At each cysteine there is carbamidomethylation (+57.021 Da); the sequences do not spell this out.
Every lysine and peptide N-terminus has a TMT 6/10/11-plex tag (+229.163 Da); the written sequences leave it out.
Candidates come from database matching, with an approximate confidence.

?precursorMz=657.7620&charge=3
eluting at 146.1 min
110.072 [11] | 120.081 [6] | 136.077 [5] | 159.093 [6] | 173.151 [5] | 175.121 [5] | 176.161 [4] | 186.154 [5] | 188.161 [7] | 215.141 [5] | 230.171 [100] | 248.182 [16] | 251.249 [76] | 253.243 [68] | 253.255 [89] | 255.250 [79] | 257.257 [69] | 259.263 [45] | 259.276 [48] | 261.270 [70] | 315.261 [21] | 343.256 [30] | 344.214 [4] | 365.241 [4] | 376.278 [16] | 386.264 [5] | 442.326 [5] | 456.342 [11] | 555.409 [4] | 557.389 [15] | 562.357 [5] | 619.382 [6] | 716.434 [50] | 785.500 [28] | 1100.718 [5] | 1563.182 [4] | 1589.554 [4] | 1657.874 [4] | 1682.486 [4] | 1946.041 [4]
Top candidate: ILTIDIKPGWK, 0.99
Modifications: only the fixed ones
Molecular formula: C86[13C]12H162N17[15N]3O21
Error: +5.3 ppm
Organism: Mytilus galloprovincialis
Peak assignments: 376.278 y1 +K | 562.357 y2 +W | 619.382 y3 +G | 716.434 y4 +P | 343.256 b1 +I | 456.342 b2 +L | 557.389 b3 +T | 785.500 b5 +ID | 315.261 a1 | 159.093 immonium W | 230.171 cleaved tag

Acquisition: Sample from Mytilus galloprovincialis. Experimental condition: material: oocytes; multiplexed conditions: seawater control, DMSO 1.5 M, ethylene glycol 1.5 M, each cryoprotectant with flash freezing or monitored slow freezing; fraction: 8. The enzyme used for digestion was trypsin. Acquisition instrument: LTQ Orbitrap Elite.